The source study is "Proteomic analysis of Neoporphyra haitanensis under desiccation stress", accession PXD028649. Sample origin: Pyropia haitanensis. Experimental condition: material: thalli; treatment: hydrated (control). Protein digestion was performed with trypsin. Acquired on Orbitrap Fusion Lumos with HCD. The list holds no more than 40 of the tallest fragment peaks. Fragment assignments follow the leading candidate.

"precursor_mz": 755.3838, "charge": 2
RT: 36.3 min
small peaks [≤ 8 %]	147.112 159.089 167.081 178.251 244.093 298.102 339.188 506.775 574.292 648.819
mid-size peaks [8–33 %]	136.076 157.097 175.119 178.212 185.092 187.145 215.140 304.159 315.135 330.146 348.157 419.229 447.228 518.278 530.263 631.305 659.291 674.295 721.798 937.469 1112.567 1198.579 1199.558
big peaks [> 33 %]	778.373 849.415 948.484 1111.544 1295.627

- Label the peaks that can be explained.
  y1 +R	175.119
y2 +E	304.159
y4 +PE	530.263
y5 +T	631.305
y6 +F	778.373
y7 +A	849.415
y8 +V	948.484
y9 +Y	1111.544
y10 +S	1198.579
y11 +P	1295.627
b2 +IT	215.140
a2	187.145
internal-PS-CO	157.097
internal-PS-H2O	167.081
internal-PS	185.092
internal-PSY-H2O	330.146
internal-PSY	348.157
internal-VAFT	419.229
internal-PSYV	447.228
immonium Y	136.076

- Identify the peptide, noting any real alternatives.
  ITPSYVAFTPEER
Conf.: 99%

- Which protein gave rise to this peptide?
  Endoplasmic reticulum-localizing HSP70 protein (NyBiP1, A0AA86J4Q4, Pyropia yezoensis), residues 86 to 98 (not unique: other genes encoding it, 1).

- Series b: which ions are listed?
  b2.

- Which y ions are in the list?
  y1, y2, y4, y5, y6, y7, y8, y9, y10 and y11.

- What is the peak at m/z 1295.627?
  m/z 1295.627 corresponds to y11, i.e. the last 11 residues (PSYVAFTPEER), charge 1+.